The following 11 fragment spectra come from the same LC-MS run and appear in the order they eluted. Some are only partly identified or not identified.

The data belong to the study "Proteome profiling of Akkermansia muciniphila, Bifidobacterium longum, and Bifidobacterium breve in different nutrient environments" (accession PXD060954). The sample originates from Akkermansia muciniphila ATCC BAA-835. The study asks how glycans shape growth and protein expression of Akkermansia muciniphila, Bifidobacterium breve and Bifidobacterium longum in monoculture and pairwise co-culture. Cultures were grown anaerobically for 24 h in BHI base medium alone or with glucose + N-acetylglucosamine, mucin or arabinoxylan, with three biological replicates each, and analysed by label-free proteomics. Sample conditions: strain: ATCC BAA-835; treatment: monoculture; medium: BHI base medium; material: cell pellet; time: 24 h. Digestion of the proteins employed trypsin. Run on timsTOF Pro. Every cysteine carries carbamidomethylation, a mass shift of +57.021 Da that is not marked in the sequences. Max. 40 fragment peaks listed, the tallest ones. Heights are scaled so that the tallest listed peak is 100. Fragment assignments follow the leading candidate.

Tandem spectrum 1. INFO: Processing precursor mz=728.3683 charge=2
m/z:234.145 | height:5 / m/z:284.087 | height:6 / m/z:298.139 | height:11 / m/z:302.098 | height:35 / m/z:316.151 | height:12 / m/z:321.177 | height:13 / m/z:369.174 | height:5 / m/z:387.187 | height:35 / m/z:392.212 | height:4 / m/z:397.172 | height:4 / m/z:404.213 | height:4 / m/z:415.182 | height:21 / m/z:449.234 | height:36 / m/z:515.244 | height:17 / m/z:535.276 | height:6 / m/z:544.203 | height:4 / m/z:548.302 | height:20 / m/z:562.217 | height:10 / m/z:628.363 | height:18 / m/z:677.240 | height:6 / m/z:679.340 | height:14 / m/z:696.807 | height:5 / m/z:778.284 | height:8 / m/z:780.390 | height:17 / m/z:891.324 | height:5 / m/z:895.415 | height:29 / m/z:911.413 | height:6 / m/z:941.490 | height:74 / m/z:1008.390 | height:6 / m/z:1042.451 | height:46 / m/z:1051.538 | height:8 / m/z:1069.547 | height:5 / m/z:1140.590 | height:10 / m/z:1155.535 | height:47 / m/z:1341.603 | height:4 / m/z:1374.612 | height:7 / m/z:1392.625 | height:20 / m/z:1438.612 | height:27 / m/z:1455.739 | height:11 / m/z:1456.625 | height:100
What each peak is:
628.363	y6
941.490	y9
1069.547	y10
535.276	y10++
1140.590	y11
316.151	b3
387.187	b4
515.244	b5
1051.538	y10-H2O
298.139	b3-H2O
369.174	b4-H2O
Sequences that fit:
1. DSIAQPDTPPSSIK 90%
Source protein: Flotillin-like protein FloA (floA, B2UQ16) | Organism: Akkermansia muciniphila
Another precursor seems to contribute: DGEIM(+15.99)DTMVGASSK (2+), giving y2 234.145, b3 302.098, y3 321.177, y4 392.212, b4 415.182, y5 449.234, y6 548.302, b5 562.217, b6 677.240, y7 679.340, b7 778.284, y8 780.390, y9 895.415, b9 1008.390, y10 1042.451, y11 1155.535, y13 1341.603

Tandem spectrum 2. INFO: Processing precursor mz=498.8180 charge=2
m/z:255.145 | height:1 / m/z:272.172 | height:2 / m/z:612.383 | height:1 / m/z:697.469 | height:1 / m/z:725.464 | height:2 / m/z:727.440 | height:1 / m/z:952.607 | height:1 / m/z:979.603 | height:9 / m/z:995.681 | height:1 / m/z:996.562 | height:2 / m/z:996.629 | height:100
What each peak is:
272.172	y2
727.440	y6
612.383	b5
725.464	b6
255.145	y2-NH3
697.469	a6
996.629	prec
Sequences that fit:
1. RLTQIIPR 90%
Source protein: UDP-N-acetylmuramate (Amuc_0681, B2UPY3) | Organism: Akkermansia muciniphila

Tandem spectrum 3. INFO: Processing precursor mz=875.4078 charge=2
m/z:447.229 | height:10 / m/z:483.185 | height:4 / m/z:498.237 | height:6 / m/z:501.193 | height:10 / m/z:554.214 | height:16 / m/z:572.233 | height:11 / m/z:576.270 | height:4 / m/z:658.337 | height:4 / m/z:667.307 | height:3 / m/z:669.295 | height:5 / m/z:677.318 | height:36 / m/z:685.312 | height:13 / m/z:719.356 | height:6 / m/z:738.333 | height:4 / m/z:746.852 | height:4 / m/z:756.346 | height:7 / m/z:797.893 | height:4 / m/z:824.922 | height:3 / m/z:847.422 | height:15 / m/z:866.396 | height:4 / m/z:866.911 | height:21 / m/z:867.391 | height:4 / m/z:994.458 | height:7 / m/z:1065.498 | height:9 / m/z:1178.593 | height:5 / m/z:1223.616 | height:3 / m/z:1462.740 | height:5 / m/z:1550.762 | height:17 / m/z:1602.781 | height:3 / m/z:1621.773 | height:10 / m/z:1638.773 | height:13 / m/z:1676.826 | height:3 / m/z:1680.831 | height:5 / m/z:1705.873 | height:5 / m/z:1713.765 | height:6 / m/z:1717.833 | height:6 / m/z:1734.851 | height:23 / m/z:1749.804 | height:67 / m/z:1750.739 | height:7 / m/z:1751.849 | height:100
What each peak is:
447.229	y4
576.270	y5
677.318	y6
847.422	y8
994.458	y9
1065.498	y10
746.852	y14++
501.193	b4
572.233	b5
685.312	b6
756.346	b7
483.185	b4-H2O
554.214	b5-H2O
667.307	b6-H2O
738.333	b7-H2O
866.396	prec-H2O++
1749.804	prec
Sequences that fit:
1. EQENALAM(+15.99)AVTESNAR 99%
Source protein: non-specific protein-tyrosine kinase (Amuc_2078, B2UPB6) | Organism: Akkermansia muciniphila

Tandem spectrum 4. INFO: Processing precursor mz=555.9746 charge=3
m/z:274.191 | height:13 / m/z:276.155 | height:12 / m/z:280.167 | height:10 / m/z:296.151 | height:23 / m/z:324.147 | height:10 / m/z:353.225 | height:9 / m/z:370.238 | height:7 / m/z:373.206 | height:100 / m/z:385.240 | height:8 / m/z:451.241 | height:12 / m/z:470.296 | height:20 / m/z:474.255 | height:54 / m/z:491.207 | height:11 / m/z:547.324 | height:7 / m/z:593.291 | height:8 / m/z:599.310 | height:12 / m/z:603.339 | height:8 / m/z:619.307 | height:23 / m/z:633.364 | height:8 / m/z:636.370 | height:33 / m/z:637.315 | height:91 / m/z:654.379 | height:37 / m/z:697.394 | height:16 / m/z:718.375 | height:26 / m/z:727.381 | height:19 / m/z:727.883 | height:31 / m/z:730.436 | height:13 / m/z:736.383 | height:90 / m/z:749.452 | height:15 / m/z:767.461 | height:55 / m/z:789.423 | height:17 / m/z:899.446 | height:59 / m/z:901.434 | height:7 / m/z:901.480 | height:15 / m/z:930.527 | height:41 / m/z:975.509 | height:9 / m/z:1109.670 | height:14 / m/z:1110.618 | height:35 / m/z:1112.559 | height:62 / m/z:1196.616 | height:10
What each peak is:
276.155	y2
373.206	y3
474.255	y4
637.315	y5
736.383	y6
899.446	y7
1196.616	y10
727.381	y12++
470.296	b4
654.379	b6
767.461	b7
930.527	b8
619.307	y5-H2O
718.375	y6-H2O
636.370	b6-H2O
749.452	b7-H2O
727.883	y12++ iso1
Sequences that fit:
1. VIKEPSLYVYTPEK 99%
Source protein: Prepilin-type N-terminal cleavage/methylation domain-containing protein (Amuc_1524, B2ULF8) | Organism: Akkermansia muciniphila

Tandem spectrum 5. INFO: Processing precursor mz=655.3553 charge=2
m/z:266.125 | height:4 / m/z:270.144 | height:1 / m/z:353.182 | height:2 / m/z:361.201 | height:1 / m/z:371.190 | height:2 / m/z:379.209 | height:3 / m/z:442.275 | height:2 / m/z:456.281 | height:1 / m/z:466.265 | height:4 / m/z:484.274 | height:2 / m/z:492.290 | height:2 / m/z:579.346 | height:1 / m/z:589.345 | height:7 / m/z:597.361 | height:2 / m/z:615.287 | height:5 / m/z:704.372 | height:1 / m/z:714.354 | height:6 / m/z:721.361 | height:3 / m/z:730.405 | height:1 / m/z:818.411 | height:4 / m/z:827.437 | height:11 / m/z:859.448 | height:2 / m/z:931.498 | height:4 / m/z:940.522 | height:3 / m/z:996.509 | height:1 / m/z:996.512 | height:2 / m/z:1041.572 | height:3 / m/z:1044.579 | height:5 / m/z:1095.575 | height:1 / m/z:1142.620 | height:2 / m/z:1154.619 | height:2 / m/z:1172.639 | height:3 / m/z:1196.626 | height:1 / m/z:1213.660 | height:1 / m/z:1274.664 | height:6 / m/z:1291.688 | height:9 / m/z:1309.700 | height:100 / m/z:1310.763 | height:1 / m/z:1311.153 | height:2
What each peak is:
442.275	y4
589.345	y5
704.372	y6
818.411	y7
931.498	y8
1044.579	y9
1172.639	y10
266.125	b2
379.209	b3
492.290	b4
721.361	b6
1154.619	y10-H2O
361.201	b3-H2O
1309.700	prec
Sequences that fit:
1. HQLINDFPLGR 99%
Source protein: Alkyl hydroperoxide reductase/ Thiol specific antioxidant/ Mal allergen (Amuc_1321, B2UKM2) | Organism: Akkermansia muciniphila

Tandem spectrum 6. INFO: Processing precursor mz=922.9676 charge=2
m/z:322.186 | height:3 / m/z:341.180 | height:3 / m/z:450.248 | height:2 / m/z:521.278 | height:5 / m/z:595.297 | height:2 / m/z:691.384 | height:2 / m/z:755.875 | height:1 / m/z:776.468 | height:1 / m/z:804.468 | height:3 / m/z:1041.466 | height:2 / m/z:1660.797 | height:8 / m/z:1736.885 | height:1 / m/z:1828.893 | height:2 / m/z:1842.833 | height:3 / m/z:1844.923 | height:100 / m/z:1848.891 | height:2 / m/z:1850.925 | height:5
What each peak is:
595.297	y4
1041.466	y8
1660.797	y14
322.186	b3
450.248	b4
521.278	b5
691.384	b7
804.468	b8
776.468	a8
1844.923	prec
Sequences that fit:
1. ALHQAGLITTEDCIFR 90%
Source protein: Twitching motility protein (Amuc_0165, B2ULW5) | Organism: Akkermansia muciniphila

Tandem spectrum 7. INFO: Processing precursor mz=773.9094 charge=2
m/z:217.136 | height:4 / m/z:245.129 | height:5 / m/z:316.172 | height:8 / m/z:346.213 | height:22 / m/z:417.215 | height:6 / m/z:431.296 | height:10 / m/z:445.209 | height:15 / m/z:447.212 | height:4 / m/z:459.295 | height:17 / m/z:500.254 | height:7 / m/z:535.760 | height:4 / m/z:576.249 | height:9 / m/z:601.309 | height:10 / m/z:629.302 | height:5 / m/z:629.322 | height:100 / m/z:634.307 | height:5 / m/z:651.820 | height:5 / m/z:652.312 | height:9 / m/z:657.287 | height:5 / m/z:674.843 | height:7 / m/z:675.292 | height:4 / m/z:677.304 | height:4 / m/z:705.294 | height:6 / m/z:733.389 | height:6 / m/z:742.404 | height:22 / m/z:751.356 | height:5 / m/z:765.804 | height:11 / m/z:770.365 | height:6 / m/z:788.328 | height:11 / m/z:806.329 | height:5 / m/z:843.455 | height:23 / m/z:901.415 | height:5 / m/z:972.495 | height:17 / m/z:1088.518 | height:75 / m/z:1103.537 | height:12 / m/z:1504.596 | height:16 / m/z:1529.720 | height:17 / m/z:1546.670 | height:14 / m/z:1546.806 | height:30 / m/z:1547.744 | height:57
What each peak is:
634.307	y6
733.389	y7
1088.518	y10
601.309	y11++
674.843	y12++
346.213	b3
459.295	b4
535.760	y10-H2O++
1546.806	prec
Sequences that fit:
1. VVFLPEEVDSSVAR 90%
Source protein: Exopolysaccharide biosynthesis polyprenyl glycosylphosphotransferase (Amuc_0968, B2UQR5) | Organism: Akkermansia muciniphila
Another precursor seems to contribute: MLAEMETIPEDLR (2+), giving b4 445.209, b5 576.249, y5 629.322, b6 705.294, y7 843.455, y8 972.495, y9 1103.537

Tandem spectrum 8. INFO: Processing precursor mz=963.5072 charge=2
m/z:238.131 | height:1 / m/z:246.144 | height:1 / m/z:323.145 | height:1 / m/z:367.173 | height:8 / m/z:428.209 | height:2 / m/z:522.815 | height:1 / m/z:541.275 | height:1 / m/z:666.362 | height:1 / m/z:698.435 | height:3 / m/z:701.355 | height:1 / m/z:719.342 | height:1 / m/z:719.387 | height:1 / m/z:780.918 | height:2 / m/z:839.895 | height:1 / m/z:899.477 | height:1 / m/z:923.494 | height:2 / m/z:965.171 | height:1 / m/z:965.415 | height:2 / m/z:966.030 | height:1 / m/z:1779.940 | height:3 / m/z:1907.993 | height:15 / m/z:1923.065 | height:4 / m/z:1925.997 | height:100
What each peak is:
899.477	y17++
367.173	b4
719.387	b8
666.362	y13-H2O++
1779.940	y17-H2O
238.131	a3
1925.997	prec
Sequences that fit:
1. AGHTPLAAYDGLTALEVAR 60%

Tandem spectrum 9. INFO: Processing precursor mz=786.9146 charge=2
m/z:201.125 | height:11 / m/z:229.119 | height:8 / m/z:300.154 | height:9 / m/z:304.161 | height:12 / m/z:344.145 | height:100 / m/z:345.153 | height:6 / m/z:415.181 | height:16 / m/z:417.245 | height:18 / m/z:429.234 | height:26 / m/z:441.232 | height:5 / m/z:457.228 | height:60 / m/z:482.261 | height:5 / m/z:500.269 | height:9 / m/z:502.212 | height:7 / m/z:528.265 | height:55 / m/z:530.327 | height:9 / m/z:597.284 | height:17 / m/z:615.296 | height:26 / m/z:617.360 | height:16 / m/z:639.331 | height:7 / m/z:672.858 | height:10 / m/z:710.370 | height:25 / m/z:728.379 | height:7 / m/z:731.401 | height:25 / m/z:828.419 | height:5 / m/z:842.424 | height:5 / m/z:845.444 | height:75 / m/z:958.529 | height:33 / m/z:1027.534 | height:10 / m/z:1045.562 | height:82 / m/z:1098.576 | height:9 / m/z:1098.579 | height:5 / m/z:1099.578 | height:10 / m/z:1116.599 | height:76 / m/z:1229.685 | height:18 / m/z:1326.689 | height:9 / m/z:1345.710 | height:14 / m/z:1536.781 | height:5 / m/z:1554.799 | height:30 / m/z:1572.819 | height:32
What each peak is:
304.161	y2
417.245	y3
530.327	y4
617.360	y5
731.401	y6
845.444	y7
958.529	y8
1045.562	y9
1116.599	y10
1229.685	y11
672.858	y12++
229.119	b2
344.145	b3
457.228	b4
528.265	b5
615.296	b6
728.379	b7
842.424	b8
828.419	y7-NH3
1098.579	y10-H2O
1099.578	y10-NH3
1326.689	y12-H2O
597.284	b6-H2O
710.370	b7-H2O
201.125	a2
429.234	a4
500.269	a5
1572.819	prec
300.154	int DIA
Sequences that fit:
1. DIDIASLNNSLIER 99%
Source protein: Alanine--glyoxylate transaminase (Amuc_0703, B2UQ05) | Organism: Akkermansia muciniphila

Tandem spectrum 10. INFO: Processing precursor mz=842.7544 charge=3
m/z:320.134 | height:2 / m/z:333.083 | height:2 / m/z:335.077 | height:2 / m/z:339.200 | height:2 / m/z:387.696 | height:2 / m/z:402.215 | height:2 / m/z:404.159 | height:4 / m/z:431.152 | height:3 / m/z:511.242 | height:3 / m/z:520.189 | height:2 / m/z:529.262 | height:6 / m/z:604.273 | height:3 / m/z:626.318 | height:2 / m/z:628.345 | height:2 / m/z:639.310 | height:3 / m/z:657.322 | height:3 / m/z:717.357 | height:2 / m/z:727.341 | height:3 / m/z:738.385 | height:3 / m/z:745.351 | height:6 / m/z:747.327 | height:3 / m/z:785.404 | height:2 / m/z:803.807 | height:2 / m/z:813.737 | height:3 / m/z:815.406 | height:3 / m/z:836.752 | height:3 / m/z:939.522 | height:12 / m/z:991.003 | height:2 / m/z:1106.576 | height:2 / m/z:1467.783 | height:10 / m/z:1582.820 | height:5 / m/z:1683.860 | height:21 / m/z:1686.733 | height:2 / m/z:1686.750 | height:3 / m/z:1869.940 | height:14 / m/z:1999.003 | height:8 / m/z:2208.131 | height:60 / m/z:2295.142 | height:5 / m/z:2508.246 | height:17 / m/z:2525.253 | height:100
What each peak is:
387.696	y6++
1467.783	y13
1582.820	y14
1683.860	y15
1869.940	y16
2208.131	y19
2295.142	y20
529.262	b6
657.322	b7
991.003	y17-NH3++
511.242	b6-H2O
639.310	b7-H2O
836.752	prec-H2O+++
339.200	int PLQ
Sequences that fit:
1. SSGSPLQWTDPELAGLIQEEGRR 90%
Source protein: Serine hydroxymethyltransferase (glyA, B2UM06) | Organism: Akkermansia muciniphila

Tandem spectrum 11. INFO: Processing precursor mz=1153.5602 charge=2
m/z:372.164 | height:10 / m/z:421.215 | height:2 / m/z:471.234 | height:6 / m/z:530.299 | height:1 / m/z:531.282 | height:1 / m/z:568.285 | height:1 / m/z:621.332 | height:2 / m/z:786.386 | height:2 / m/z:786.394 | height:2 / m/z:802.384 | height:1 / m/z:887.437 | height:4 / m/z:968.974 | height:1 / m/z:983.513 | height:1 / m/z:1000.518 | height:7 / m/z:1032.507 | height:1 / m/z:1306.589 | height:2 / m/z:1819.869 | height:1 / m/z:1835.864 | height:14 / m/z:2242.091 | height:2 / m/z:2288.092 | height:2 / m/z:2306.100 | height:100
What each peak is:
421.215	y3
621.332	y5
1306.589	y11
1835.864	y16
372.164	b3
471.234	b4
568.285	b5
786.394	b7
887.437	b8
1000.518	b9
2306.100	prec
Sequences that fit:
1. GWQVPAFTLPANCQDTVVM(+15.99)R 90%
Source protein: Glutamate decarboxylase (Amuc_0372, B2UN99) | Organism: Akkermansia muciniphila